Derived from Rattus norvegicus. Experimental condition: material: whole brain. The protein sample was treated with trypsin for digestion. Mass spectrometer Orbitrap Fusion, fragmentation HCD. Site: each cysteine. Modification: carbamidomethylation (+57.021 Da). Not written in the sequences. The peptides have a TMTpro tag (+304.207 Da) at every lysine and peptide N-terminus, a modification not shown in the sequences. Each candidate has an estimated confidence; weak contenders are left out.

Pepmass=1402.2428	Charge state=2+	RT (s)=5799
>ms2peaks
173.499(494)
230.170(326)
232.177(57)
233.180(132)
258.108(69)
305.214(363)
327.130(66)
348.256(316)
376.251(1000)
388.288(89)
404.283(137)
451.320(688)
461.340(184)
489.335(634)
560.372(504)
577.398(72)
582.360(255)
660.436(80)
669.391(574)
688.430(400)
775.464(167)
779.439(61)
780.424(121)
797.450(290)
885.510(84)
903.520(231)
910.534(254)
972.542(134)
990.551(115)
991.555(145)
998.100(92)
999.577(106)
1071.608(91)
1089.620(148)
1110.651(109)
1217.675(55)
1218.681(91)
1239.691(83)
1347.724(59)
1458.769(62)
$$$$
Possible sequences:
* AIAQSQSVQESMESLLQSMK: 99%
Mods: only the fixed ones | Monoisotopic mass: 2802.4753 Da | Error: -1.5 ppm | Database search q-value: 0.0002 | Protein match: Microtubule-actin cross-linking factor 1 (Macf1, D3ZHV2) | Measured neutral mass: 2802.471 Da
Assignments:
* 451.320 = y1
* 582.360 = y2
* 669.391 = y3
* 797.450 = y4
* 910.534 = y5
* 1110.651 = y7
* 1239.691 = y8
* 376.251 = b1
* 489.335 = b2
* 560.372 = b3
* 688.430 = b4
* 775.464 = b5
* 903.520 = b6
* 990.551 = b7
* 1089.620 = b8
* 1217.675 = b9
* 779.439 = y4-H2O
* 780.424 = y4-NH3
* 885.510 = b6-H2O
* 972.542 = b7-H2O
* 1071.608 = b8-H2O
* 348.256 = a1
* 461.340 = a2
* 660.436 = a4
* 258.108 = internal QE
* 305.214 = intact tag